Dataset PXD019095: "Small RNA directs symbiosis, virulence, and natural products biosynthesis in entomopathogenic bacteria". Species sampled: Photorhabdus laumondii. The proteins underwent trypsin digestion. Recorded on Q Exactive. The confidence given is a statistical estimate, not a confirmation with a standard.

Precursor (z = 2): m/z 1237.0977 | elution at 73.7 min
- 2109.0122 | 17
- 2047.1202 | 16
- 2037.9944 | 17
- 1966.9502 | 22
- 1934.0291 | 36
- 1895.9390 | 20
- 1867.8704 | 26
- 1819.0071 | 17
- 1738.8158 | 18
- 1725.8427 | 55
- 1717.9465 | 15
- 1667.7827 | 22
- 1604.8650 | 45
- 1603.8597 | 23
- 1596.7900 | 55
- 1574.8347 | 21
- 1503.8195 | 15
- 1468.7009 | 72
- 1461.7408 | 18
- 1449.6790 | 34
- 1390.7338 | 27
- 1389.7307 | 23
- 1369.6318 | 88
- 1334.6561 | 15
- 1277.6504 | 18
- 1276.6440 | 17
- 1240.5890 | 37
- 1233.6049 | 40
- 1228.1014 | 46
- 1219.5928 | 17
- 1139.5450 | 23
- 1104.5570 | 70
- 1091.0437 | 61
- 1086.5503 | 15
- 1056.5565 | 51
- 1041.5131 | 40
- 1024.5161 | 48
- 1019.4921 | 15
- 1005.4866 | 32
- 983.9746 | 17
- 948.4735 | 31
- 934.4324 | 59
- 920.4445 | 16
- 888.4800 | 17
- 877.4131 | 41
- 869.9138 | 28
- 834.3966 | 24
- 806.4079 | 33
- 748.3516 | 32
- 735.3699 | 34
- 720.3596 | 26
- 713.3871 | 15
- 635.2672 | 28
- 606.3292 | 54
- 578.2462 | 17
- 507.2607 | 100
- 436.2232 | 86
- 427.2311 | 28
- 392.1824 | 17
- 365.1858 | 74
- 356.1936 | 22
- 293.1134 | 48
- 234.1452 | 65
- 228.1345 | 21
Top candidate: YEVGEGIEKVETDFAAEVAAMSK, probability 0.99
Modified residues: none
Molecular formula: C108H169N25O39S
Monoisotopic mass: 2472.1730 Da
Bond coverage: 17 of 22
Observed mass: 2472.181 Da
Stretches of unproven order: Y1-E2, G4-E5, E8-K9, F14-A15, S22-K23
Fragment annotation: 234.1452 y2, 293.1134 b2, 365.1858 y3, 392.1824 b3, 436.2232 y4, 507.2607 y5, 578.2462 b5, 606.3292 y6, 635.2672 b6, 720.3596 a7, 735.3699 y7, 748.3516 b7, 806.4079 y8, 834.3966 b15++, 869.9138 b16++, 934.4324 b17++, 948.4735 y18++, 983.9746 b18++, 1005.4866 b9, 1019.4921 b19++, 1024.5161 y10, 1041.5131 y20++, 1086.5503 b10-H2O, 1091.0437 y21++, 1104.5570 b10, 1139.5450 y11, 1228.1014 p-H2O++, 1233.6049 b11, 1240.5890 y12, 1334.6561 b12, 1369.6318 y13, 1449.6790 b13, 1468.7009 y14, 1667.7827 b15, 1725.8427 y16, 1738.8158 b16, 1867.8704 b17, 1895.9390 y18, 1966.9502 b18, 2109.0122 b20
Apparently also in the isolation window: VQQAIDTITLLQMEIEELKEK, 2+, precursor 1236.67. Ions: 228.1345 b2, 356.1936 b3, 427.2311 b4, 1276.6440 y10, 1389.7307 y11, 1603.8597 y13